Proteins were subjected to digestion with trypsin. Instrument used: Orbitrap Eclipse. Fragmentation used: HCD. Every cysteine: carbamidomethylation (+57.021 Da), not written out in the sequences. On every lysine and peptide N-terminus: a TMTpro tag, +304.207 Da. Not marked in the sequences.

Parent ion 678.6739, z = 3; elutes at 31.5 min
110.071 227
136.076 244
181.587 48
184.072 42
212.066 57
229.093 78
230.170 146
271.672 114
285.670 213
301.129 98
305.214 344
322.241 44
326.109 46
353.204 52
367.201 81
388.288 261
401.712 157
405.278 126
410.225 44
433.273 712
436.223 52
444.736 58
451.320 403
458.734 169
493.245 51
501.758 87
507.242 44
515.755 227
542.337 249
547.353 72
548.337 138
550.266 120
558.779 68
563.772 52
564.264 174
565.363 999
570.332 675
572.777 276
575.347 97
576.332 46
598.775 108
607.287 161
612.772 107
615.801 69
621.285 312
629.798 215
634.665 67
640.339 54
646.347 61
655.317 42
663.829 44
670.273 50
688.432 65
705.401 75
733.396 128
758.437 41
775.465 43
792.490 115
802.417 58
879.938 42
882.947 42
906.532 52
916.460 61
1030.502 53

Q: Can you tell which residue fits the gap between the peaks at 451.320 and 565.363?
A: The residue mass of asparagine (N) is 114.043, which matches the gap of 114.043.

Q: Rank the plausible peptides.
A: QHYS[+79.9663]NNNNINK
Chance of being right: 99%

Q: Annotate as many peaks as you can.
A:
110.071 → immonium H
136.076 → immonium Y
229.093 → internal-NN
285.670 → b2++
301.129 → internal-HY
305.214 → intact tag
367.201 → b3++
401.712 → b4-H3PO4++
405.278 → a1
433.273 → b1
451.320 → y1
458.734 → b5-H3PO4++
515.755 → b6-H3PO4++
542.337 → a2
547.353 → y2-H2O
548.337 → y2-NH3
565.363 → y2
570.332 → b2
572.777 → b7-H3PO4++
629.798 → b8-H3PO4++
670.273 → b8-NH3++
705.401 → a3
733.396 → b3
775.465 → y4-NH3
792.490 → y4
802.417 → b4-H3PO4
906.532 → y5
916.460 → b5-H3PO4
1030.502 → b6-H3PO4

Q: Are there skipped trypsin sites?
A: There are none.

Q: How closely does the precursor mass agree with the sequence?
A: The theoretical value, m/z 678.6732, yields a relative error of +1.1 ppm.

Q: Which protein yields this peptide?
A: non-specific serine/threonine protein kinase (PF3D7_0302100, O77306), residues 1245 to 1255.